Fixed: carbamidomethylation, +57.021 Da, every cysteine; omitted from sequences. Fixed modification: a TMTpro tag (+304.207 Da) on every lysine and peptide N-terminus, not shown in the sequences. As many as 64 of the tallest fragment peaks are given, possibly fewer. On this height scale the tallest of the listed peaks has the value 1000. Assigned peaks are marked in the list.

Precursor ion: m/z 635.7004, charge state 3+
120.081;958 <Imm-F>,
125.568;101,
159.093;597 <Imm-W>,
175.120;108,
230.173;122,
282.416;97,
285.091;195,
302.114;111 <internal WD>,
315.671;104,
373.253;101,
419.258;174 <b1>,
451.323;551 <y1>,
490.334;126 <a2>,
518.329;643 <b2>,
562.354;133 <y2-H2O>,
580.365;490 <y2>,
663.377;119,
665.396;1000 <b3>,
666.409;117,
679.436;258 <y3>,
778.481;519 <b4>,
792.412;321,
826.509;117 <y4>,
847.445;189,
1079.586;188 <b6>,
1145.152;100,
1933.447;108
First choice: NVFIWDFVEK - high
Chemical formula: C80[13C]14H139N15[15N]4O22 | Calculated monoisotopic mass: 1904.0693 Da | Precursor error: +5.3 ppm | Bond coverage: 8 of 9 | Species: Mus musculus | Measured neutral mass: 1904.079 Da | Order not shown by the fragments: W5-D6

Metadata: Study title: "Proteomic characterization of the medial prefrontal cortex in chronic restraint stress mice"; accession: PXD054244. The origin of the sample is Mus musculus. The peptides result from digestion with trypsin. Instrument: Orbitrap Fusion Lumos.